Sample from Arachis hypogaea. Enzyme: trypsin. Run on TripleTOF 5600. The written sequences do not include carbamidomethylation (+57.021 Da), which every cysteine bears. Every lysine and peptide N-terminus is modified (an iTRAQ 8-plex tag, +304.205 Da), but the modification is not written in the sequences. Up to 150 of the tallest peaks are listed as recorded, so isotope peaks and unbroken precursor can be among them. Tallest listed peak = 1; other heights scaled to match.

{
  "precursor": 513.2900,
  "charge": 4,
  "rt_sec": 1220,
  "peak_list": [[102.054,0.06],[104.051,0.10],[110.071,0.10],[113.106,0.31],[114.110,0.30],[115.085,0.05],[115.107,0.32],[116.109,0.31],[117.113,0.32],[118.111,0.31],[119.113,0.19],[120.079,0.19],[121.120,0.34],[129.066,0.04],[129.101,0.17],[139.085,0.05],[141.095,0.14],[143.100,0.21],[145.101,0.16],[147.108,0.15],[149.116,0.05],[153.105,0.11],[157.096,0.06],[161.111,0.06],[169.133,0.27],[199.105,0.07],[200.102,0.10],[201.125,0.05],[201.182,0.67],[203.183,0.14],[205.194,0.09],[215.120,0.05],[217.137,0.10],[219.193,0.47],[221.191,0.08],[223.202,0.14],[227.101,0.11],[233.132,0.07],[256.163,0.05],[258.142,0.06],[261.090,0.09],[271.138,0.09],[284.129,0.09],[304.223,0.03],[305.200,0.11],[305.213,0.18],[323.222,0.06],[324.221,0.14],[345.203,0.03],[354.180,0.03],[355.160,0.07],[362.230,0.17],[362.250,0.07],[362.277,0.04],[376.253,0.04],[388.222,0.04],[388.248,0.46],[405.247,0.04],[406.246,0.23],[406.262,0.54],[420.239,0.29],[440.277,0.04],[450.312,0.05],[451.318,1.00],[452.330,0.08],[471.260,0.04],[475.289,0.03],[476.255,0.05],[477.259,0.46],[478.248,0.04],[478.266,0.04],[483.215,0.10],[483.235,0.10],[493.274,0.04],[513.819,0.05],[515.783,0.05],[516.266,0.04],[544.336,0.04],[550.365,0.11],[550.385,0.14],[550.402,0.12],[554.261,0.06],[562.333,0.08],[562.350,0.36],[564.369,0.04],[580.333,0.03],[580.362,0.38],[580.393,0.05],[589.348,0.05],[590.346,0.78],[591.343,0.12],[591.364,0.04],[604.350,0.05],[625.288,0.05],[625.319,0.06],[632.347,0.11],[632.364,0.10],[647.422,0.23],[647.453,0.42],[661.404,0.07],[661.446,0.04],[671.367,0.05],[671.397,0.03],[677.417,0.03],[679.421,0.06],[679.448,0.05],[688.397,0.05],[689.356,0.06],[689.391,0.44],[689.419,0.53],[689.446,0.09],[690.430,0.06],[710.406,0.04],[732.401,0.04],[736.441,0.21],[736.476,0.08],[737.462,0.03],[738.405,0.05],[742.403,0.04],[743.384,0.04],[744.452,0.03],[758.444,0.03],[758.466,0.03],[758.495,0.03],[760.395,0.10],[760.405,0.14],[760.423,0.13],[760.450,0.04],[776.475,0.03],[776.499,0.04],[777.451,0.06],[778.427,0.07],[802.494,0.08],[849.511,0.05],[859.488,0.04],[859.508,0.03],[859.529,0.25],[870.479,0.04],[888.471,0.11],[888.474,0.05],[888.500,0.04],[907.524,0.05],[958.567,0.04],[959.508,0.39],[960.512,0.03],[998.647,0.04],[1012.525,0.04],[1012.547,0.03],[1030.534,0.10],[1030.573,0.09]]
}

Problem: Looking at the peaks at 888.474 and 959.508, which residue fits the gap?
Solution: The step is 71.034; alanine (A) has residue mass 71.037 and matches it.

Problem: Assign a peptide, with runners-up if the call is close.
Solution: {"TPEGAQAALMEPVK": 0.99}

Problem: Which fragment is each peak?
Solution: 451.32 -> y1, 550.39 -> y2, 647.45 -> y3, 324.22 -> y3^2+, 776.48 -> y4, 907.52 -> y5, 406.26 -> b1, 632.36 -> b3, 689.39 -> b4, 760.42 -> b5, 888.47 -> b6, 959.51 -> b7, 1030.53 -> b8, 758.47 -> y4-18, 671.37 -> b4-18, 742.40 -> b5-18, 870.48 -> b6-18, 1012.55 -> b8-18, 604.35 -> a3, 102.05 -> E immonium, 104.05 -> M immonium, 305.21 -> cleaved tag, 113.11 -> reporter, 114.11 -> reporter, 115.11 -> reporter, 116.11 -> reporter, 117.11 -> reporter, 118.11 -> reporter, 119.11 -> reporter, 121.12 -> reporter, 960.51 -> b7 isotope

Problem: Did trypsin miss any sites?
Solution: No site was missed.